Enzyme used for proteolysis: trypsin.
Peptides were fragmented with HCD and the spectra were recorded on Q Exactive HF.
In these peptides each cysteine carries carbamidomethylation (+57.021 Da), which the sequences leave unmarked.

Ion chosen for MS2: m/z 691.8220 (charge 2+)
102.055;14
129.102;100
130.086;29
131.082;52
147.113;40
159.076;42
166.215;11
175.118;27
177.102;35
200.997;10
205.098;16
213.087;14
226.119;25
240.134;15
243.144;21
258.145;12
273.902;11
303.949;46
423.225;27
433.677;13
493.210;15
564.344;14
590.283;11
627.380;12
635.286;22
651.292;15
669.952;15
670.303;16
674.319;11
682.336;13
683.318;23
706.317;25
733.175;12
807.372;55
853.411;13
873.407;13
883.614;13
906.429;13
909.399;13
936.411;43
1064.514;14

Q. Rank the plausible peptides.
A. GFNKETAAACGEK
Confidence: near certain, 99%

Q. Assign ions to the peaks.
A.
m/z 102.06: immonium E
m/z 129.10: y1-H2O
m/z 130.09: y1-NH3
m/z 147.11: y1
m/z 177.10: a2
m/z 205.10: b2
m/z 258.15: y2-H2O
m/z 493.21: y4
m/z 635.29: y6
m/z 683.32: precursor-NH3 2+
m/z 706.32: y7
m/z 807.37: y8
m/z 873.41: b9-NH3
m/z 936.41: y9
m/z 1064.51: y10